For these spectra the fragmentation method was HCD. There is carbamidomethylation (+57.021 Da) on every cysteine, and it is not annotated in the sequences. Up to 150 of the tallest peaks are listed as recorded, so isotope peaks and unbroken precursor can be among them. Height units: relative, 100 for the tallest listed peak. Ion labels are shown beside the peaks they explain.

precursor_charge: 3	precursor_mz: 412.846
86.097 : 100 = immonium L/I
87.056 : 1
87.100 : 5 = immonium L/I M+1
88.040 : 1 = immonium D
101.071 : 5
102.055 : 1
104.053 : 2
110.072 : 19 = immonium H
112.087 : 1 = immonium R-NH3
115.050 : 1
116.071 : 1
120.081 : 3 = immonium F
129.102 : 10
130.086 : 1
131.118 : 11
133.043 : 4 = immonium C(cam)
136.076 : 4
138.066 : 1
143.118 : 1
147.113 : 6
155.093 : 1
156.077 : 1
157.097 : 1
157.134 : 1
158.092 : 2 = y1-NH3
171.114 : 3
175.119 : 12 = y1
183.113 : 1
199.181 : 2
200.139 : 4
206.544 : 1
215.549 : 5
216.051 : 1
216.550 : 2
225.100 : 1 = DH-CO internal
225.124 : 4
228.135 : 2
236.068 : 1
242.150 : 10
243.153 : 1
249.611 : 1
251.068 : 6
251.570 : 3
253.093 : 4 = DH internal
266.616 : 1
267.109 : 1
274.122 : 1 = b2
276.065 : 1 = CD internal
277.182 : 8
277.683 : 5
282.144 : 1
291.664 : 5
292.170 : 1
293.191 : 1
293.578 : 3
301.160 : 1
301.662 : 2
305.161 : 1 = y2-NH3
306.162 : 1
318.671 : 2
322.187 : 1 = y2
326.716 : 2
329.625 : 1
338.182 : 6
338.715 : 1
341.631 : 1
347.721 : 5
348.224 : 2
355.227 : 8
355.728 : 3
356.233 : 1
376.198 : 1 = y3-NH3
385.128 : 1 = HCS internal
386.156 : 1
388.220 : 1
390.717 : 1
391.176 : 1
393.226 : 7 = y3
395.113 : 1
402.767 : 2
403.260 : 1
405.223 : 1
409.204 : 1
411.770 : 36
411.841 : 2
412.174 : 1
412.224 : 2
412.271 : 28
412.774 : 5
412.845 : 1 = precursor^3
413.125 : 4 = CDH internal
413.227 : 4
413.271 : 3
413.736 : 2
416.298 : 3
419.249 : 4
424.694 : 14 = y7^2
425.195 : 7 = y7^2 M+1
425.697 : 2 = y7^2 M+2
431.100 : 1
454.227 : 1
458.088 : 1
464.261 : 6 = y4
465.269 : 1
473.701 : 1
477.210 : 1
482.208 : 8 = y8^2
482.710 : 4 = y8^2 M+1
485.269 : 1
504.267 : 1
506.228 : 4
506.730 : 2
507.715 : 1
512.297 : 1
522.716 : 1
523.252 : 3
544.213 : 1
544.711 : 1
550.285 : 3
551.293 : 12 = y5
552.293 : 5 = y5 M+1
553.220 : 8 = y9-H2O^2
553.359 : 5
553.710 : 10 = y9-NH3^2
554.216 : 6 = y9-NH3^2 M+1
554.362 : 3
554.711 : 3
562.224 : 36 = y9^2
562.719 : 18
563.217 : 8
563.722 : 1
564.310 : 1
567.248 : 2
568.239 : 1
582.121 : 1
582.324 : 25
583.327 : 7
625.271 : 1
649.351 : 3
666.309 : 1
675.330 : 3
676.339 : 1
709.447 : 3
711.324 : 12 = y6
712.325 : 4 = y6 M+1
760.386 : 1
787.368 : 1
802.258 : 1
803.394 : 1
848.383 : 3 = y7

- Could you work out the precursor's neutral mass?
  Applying (m/z − 1.00728) × 3 yields 1235.516 Da.

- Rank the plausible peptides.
  ICDHCSAAFR (almost certain, 99%)

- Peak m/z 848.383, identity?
  The signal at m/z 848.383 is annotated y7: the last 7 residues (HCSAAFR), charge 1+.

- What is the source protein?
  Zinc finger protein 281 (ZNF281, Q9Y2X9), residues 262 to 271.